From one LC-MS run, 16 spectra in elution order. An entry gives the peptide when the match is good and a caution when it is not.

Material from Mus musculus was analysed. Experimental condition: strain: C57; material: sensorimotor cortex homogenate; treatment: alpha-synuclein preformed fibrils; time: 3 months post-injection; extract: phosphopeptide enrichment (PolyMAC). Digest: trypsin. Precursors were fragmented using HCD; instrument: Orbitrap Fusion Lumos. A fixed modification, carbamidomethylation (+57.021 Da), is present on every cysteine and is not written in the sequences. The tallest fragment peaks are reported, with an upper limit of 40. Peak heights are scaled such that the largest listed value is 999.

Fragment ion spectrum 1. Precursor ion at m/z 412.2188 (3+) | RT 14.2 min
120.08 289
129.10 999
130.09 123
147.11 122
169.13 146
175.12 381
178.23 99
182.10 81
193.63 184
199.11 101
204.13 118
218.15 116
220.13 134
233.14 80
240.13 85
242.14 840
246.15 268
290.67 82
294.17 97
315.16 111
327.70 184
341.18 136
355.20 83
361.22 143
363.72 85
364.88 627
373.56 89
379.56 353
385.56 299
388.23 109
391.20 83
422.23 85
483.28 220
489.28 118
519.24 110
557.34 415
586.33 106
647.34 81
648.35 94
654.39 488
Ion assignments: 175.12 y1 +R; 361.22 y3 +SV; 557.34 y5 +PV; 654.39 y6 +P; 327.70 y6++; 483.28 b4-H3PO4; 242.14 b4-H3PO4++; 290.67 b5-H3PO4++; 379.56 parent-H3PO4+++
Proposed sequence: RRTS(+79.97)PPVSVR [85%]; else RRT(+79.97)SPPVSVR [5%]
Calculated monoisotopic mass: 1233.6343 Da
Precursor mass error: +0.2 ppm
Cleavages seen: 4 of 9
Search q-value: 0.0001
Precursor neutral mass: 1233.635 Da

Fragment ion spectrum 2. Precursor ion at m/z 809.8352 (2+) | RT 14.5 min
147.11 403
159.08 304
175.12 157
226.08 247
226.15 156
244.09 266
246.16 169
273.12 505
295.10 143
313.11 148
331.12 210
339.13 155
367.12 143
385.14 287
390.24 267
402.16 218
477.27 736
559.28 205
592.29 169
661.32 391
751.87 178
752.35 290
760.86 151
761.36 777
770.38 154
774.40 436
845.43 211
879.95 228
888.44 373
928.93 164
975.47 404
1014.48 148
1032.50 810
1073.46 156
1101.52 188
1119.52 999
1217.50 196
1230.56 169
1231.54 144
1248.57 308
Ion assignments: 147.11 y1 +K; 390.24 y4 +GSV; 477.27 y5 +S; 592.29 y6 +D; 1217.50 y12; 159.08 b2 +TG; 273.12 b3 +N; 402.16 b4 +E; 661.32 y7-H3PO4; 774.40 y8-H3PO4; 888.44 y9-H3PO4; 975.47 y10-H3PO4; 1032.50 y11-H3PO4; 1119.52 y12-H3PO4; 1248.57 y13-H3PO4; 385.14 b4-NH3; 226.08 internal NE-H2O; 244.09 internal NE; 313.11 internal NES-H2O; 331.12 internal NES
Proposed sequence: TGNESGSNLS(+79.97)DSGSVK [99%]
Calculated monoisotopic mass: 1617.6519 Da
Precursor mass error: +2.4 ppm
Cleavages seen: 7 of 15
Precursor neutral mass: 1617.656 Da

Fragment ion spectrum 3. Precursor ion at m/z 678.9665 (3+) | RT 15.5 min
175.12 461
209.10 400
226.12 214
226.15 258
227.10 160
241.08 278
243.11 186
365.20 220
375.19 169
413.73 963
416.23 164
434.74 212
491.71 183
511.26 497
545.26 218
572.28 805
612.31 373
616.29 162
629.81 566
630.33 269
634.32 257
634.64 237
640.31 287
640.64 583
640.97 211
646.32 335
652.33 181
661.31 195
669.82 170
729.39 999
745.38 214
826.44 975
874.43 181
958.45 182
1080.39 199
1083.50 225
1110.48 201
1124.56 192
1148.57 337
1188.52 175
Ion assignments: 175.12 y1 +R; 416.23 y4 +GSP; 545.26 y5 +E; 745.38 y7 +SI; 874.43 y8 +E; 511.26 b5; 612.31 b6 +T; 375.19 b7++ +H
Proposed sequence: RAPADTHS(+79.97)SSAESIEGSPR [45%]; else RAPADTHSSS(+79.97)AESIEGSPR [25%]; else RAPADTHSS(+79.97)SAESIEGSPR [20%]
Precursor neutral mass: 2033.878 Da

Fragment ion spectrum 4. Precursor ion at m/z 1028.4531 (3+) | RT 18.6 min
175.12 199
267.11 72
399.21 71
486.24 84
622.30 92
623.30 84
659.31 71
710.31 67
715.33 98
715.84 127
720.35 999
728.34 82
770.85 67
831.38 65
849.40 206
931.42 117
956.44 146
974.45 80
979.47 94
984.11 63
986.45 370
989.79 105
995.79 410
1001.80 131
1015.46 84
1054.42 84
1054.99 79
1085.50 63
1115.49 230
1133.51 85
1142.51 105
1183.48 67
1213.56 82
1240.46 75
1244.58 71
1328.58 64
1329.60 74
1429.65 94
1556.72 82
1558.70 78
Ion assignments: 175.12 y1 +R; 399.21 y3 +SH; 486.24 y4 +S; 623.30 y5 +H; 720.35 y6 +P; 849.40 y7 +E; 986.45 y8 +H; 1115.49 y9 +E; 622.30 y10++ +K; 1429.65 y12 +GE; 715.33 y12++; 1558.70 y13 +E; 1015.46 y18++; 659.31 b6; 1054.42 b9 +S(+79.97)LD; 1183.48 b10 +E; 1240.46 b11 +G; 831.38 y7-H2O; 770.85 y13-H2O++; 728.34 b7-H3PO4; 956.44 b9-H3PO4; 1085.50 b10-H3PO4; 1142.51 b11-H3PO4; 1556.72 b15-H3PO4; 1133.51 b21-H3PO4++; 995.79 parent-H3PO4+++; 267.11 internal EH; 715.84 y12++ isotope
Proposed sequence: SASQERS(+79.97)LDEGVSVEGEKEHEPHSSHR [85%]; else SAS(+79.97)QERSLDEGVSVEGEKEHEPHSSHR [10%]; else S(+79.97)ASQERSLDEGVSVEGEKEHEPHSSHR [5%]
Calculated monoisotopic mass: 3082.3378 Da
Precursor mass error: -0.1 ppm
Cleavages seen: 15 of 26
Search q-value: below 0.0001
Precursor neutral mass: 3082.337 Da

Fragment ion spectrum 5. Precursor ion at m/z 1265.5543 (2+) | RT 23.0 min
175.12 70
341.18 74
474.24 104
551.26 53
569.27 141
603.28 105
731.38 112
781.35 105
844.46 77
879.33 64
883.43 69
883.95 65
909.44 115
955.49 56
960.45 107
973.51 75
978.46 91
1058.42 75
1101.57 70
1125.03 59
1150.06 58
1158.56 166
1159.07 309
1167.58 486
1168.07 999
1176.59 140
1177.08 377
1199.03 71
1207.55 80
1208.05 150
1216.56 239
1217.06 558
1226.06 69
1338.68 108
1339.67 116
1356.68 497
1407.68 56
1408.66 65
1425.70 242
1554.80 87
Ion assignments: 175.12 y1 +R; 474.24 y4 +QGN; 603.28 y5 +E; 731.38 y6 +K; 844.46 y7 +L; 973.51 y8 +E; 1101.57 y9 +Q; 1356.68 y12 +PSA; 879.33 b10; 955.49 y8-H2O; 1338.68 y12-H2O; 1339.67 y12-NH3; 1425.70 y13-H3PO4; 569.27 b8-H3PO4; 781.35 b10-H3PO4; 909.44 b11-H3PO4; 1216.56 parent-H3PO4++; 341.18 internal PDK; 1217.06 parent-H3PO4++ isotope
Proposed sequence: LGTGGGGS(+79.97)PDKS(+79.97)PSAQELKEQGNR [70%]; else LGT(+79.97)GGGGSPDKS(+79.97)PSAQELKEQGNR [15%]
Precursor neutral mass: 2529.094 Da

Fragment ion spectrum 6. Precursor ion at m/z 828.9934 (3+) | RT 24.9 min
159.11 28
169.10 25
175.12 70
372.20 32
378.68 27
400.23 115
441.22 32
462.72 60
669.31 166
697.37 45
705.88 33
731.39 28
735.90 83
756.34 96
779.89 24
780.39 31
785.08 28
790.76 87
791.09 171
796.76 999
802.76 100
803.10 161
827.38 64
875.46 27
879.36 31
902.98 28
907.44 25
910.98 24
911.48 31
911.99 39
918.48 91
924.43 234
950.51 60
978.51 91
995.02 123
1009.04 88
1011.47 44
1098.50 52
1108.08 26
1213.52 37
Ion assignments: 175.12 y1 +R; 441.22 y3 +HE; 669.31 y5 +PM; 756.34 y6 +S; 378.68 y6++; 827.38 y7 +A; 924.43 y8 +P; 462.72 y8++; 1011.47 y9 +S; 1098.50 y10 +S; 1213.52 y11 +D; 879.36 y16++; 169.10 b2-H2O; 159.11 a2
Proposed sequence: VSTGDTS(+79.97)PCGTEDSSPASPMHER [55%]; else VS(+79.97)TGDTSPCGTEDSSPASPMHER [20%]; else VSTGDT(+79.97)SPCGTEDSSPASPMHER [10%]; else something else [15%]
Precursor neutral mass: 2483.958 Da

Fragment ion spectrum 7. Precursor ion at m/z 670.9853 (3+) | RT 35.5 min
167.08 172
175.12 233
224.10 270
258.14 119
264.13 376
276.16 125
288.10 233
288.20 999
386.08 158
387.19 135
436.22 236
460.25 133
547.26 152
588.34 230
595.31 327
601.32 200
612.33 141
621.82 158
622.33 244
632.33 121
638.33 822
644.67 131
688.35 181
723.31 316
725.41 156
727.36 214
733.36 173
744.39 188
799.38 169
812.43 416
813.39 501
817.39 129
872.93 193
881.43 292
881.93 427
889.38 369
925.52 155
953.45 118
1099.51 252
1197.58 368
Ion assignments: 175.12 y1 +R; 288.20 y2 +L; 460.25 y4 +GD; 588.34 y5 +K; 725.41 y6 +H; 812.43 y7 +S; 925.52 y8 +I; 889.38 b8-H3PO4; 727.36 b13-H3PO4++; 813.39 b15-H3PO4++; 638.33 parent-H3PO4+++
Proposed sequence: RQGSFS(+79.97)EDVISHKGDLR [50%]; else RQGS(+79.97)FSEDVISHKGDLR [45%]
Precursor neutral mass: 2009.934 Da

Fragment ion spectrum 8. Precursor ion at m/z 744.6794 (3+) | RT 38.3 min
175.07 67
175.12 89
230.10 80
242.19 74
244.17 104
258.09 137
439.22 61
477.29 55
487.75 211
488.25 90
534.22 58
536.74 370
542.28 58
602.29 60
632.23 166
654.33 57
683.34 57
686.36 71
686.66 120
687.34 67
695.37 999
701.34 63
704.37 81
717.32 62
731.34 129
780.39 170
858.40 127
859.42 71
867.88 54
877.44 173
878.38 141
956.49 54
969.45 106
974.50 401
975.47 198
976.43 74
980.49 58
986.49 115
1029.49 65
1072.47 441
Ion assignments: 244.17 y2 +PK; 878.38 y8; 1072.47 y10 +PP; 536.74 y10++; 1029.49 y19++; 686.66 y19+++; 175.07 b2 +SS; 683.34 y7-H3PO4; 780.39 y8-H3PO4; 877.44 y9-H3PO4; 439.22 y9-H3PO4++; 974.50 y10-H3PO4; 487.75 y10-H3PO4++; 980.49 y19-H3PO4++; 230.10 internal PC-CO; 242.19 internal LK; 258.09 internal PC; 632.23 internal PCSTGE
Proposed sequence: SSPCSTGEILKPPPPSEGS(+79.97)PK [70%]; else SSPCSTGEILKPPPPS(+79.97)EGSPK [20%]
Precursor neutral mass: 2231.016 Da

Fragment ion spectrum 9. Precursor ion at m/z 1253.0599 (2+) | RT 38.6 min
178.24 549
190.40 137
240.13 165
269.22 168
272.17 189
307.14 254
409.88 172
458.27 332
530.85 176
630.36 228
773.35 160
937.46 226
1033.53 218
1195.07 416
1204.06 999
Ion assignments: 458.27 y4; 630.36 y6 +AT; 1033.53 y10; 240.13 b2 +(-17.03)-QK; 1204.06 parent-H3PO4++
Proposed sequence: (-17.03)-QKEAGLSQS(+79.97)HDDLSNTTATPSVR [25%]; else (-17.03)-QKEAGLS(+79.97)QSHDDLSNTTATPSVR [25%]; else something else [50%]
Precursor neutral mass: 2504.105 Da

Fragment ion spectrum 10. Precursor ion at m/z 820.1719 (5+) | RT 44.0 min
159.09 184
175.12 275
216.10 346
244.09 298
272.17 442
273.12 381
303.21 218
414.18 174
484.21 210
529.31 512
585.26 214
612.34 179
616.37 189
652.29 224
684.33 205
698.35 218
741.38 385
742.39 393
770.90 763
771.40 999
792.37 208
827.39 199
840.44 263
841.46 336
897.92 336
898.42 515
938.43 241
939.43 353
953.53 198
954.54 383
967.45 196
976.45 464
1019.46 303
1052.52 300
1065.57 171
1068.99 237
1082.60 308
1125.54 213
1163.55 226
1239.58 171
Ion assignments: 175.12 y1 +R; 272.17 y2 +P; 585.26 b7; 698.35 b8 +L; 827.39 b9 +E; 898.42 b10 +A; 792.37 y15-H3PO4++; 976.45 y19-H3PO4++; 967.45 b11-H2O; 216.10 internal GAS; 244.09 internal DAG; 273.12 internal SGQ
Proposed sequence: SPGASGQLEASSPSQGSVEYKPSPSPVDAGDS(+79.97)DHEGHIPR [20%]; else SPGASGQLEASSPSQGSVEYKPS(+79.97)PSPVDAGDSDHEGHIPR [20%]; else SPGASGQLEASSPSQGSVEYKPSPS(+79.97)PVDAGDSDHEGHIPR [20%]; else something else [40%]
Precursor neutral mass: 4095.823 Da

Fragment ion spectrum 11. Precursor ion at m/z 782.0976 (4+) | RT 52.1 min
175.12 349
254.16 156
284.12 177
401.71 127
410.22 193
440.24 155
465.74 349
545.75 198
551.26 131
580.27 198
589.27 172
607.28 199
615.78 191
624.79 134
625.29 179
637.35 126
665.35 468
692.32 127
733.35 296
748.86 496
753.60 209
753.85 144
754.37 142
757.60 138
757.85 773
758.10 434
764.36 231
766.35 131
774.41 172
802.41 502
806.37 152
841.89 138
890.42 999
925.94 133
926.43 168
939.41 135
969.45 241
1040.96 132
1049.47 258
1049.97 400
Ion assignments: 175.12 y1 +R; 939.41 y16++; 254.16 b2 +RP; 440.24 b3 +W; 665.35 b5 +PQ; 802.41 b6 +H; 401.71 b6++; 465.74 b7++ +Q; 545.75 b8++ +C; 589.27 b9++ +S; 624.79 b10++ +A; 766.35 b13++ +PAD; 607.28 y5-H3PO4; 692.32 y12-H3PO4++; 748.86 y13-H3PO4++; 806.37 y14-H3PO4++; 841.89 y15-H3PO4++; 890.42 y16-H3PO4++; 925.94 y17-H3PO4++; 969.45 y18-H3PO4++; 1049.47 y19-H3PO4++; 580.27 b9-H2O++; 615.78 b10-H2O++; 637.35 a5; 774.41 a6; 757.60 parent-H3PO4++++; 284.12 internal PAD; 625.29 b10++ isotope; 926.43 y17-H3PO4++ isotope; 1049.97 y19-H3PO4++ isotope
Proposed sequence: RPWPQHQCSAPADLGYEGRVDS(+79.97)FTDR [65%]; else RPWPQHQCSAPADLGYEGRVDSFT(+79.97)DR [35%]
Precursor neutral mass: 3124.361 Da

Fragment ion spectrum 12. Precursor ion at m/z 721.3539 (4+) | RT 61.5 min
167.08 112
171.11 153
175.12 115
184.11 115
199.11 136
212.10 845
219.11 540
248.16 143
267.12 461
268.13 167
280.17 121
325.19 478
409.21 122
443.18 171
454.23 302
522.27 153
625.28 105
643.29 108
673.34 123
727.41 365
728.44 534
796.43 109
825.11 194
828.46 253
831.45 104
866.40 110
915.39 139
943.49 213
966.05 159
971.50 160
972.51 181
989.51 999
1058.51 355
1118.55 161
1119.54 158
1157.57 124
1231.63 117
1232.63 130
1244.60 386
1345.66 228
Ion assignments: 175.12 y1 +R; 728.44 y6; 1345.66 b23-H2O++; 267.12 a2
Proposed sequence: YMSSDTTS(+79.97)PELREHLAQKPVFLPR [20%]; else Y(+79.97)MSSDTTSPELREHLAQKPVFLPR [15%]; else YMS(+79.97)SDTTSPELREHLAQKPVFLPR [10%]; else YMSS(+79.97)DTTSPELREHLAQKPVFLPR [10%]; else something else [45%]
Precursor neutral mass: 2881.386 Da

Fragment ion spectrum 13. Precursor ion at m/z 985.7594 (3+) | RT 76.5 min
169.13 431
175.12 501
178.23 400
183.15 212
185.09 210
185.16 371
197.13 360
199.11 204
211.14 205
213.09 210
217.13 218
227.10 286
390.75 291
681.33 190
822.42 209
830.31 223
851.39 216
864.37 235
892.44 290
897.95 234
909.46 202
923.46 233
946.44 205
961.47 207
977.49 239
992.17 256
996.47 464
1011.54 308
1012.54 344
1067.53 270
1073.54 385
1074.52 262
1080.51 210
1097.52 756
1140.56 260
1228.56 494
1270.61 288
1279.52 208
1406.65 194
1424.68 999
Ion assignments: 175.12 y1 +R; 996.47 y9; 1097.52 y10 +T; 1228.56 y11 +M; 1424.68 y13 +PV; 1080.51 y10-NH3
Proposed sequence: AIQAGY(+79.97)SQDDECIPVMTSSNMTSTIR [60%]; else AIQAGYS(+79.97)QDDECIPVMTSSNMTSTIR [30%]
Precursor neutral mass: 2954.256 Da

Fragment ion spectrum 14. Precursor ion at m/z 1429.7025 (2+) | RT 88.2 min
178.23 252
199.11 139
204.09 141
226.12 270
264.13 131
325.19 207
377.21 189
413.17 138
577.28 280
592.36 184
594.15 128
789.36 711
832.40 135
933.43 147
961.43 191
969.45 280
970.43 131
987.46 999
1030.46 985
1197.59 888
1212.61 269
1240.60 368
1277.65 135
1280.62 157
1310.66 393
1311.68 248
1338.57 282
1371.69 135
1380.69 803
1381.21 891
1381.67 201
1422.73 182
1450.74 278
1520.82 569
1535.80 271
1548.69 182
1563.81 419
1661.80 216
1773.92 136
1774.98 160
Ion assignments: 377.21 y3 +TEK; 577.28 y5 +AE; 789.36 y7 +PD; 987.46 y9 +PT; 1197.59 y11 +PL; 1520.82 y14 +PIL; 832.40 b7; 961.43 b8 +E; 1338.57 b11 +S(+79.97)PI; 1548.69 b13 +PI; 1661.80 b14 +L; 969.45 y9-H2O; 970.43 y9-NH3; 325.19 b3-H2O; 1030.46 b9-H3PO4; 1240.60 b11-H3PO4; 1450.74 b13-H3PO4; 1563.81 b14-H3PO4; 1380.69 parent-H3PO4++; 199.11 internal PT; 413.17 internal PDAE
Proposed sequence: LTQDSRMES(+79.97)PIPILPLPTPDAETEK [90%]
Calculated monoisotopic mass: 2857.3820 Da
Precursor mass error: +2.9 ppm
Cleavages seen: 9 of 24
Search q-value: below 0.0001
Precursor neutral mass: 2857.390 Da

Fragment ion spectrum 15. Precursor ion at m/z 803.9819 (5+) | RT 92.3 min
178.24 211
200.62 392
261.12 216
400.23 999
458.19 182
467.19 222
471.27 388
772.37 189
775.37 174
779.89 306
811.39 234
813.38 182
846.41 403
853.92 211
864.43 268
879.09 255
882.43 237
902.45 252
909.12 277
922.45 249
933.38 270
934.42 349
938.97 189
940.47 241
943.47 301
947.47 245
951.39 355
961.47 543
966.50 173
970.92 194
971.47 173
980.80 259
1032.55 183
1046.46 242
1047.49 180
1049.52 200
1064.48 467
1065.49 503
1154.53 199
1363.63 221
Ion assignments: 400.23 y4; 200.62 y4++; 471.27 y5 +A; 261.12 b2 +YP; 951.39 b9; 1064.48 b10 +L; 1363.63 b13 +LAD; 971.47 b18++; 882.43 y10-H3PO4; 933.38 b9-H2O; 1046.46 b10-H2O
Proposed sequence: YPLGDGCSTLLADVLQTHNTVFQEHAAPSS(+79.97)PGTAPAGR [45%]; else YPLGDGCSTLLADVLQTHNTVFQEHAAPS(+79.97)SPGTAPAGR [15%]; else something else [40%]
Precursor neutral mass: 4014.873 Da

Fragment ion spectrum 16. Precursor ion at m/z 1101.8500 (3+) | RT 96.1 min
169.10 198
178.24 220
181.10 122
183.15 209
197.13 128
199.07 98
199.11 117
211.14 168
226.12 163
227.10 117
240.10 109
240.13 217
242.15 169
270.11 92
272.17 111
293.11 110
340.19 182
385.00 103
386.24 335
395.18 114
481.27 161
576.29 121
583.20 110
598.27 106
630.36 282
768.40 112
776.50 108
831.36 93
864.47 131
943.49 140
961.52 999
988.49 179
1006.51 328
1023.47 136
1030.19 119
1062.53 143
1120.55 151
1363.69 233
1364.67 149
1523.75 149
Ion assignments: 386.24 y4; 630.36 y6 +PF; 864.47 y8 +PH; 961.52 y9 +P; 481.27 y9++; 1363.69 y13; 1523.75 y14 +C; 988.49 y18++; 240.13 internal PAA; 340.19 internal PLE; 576.29 internal PPHPF
Proposed sequence: AS(+79.97)TDNEELLQFPLELCSDSLPPHPFPAAK [55%]; else AST(+79.97)DNEELLQFPLELCSDSLPPHPFPAAK [30%]
Precursor neutral mass: 3302.528 Da